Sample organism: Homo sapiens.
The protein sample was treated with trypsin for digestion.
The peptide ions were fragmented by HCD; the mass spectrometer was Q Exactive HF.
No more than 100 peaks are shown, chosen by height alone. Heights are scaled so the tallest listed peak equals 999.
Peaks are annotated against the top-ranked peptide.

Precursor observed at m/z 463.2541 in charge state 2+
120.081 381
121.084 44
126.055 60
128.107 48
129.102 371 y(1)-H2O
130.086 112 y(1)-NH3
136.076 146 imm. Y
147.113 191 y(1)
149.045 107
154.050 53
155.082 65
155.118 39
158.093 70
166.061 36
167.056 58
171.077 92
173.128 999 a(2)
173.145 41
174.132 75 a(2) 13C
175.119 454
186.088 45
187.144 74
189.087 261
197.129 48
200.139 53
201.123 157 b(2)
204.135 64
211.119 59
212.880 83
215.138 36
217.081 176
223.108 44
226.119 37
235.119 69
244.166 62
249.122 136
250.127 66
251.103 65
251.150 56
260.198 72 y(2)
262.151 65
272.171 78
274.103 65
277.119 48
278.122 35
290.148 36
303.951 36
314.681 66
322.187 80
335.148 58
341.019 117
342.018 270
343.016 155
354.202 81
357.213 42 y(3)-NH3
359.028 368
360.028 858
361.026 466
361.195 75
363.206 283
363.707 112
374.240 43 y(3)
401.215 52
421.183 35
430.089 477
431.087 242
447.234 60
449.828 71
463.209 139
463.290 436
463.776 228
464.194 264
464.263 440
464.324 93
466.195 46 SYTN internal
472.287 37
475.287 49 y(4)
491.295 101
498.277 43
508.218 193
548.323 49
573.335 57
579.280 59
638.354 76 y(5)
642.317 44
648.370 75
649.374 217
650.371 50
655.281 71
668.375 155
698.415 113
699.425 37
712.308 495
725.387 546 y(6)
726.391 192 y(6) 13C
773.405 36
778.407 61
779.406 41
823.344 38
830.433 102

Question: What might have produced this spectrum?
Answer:
#1 TVSYTNLK - 99%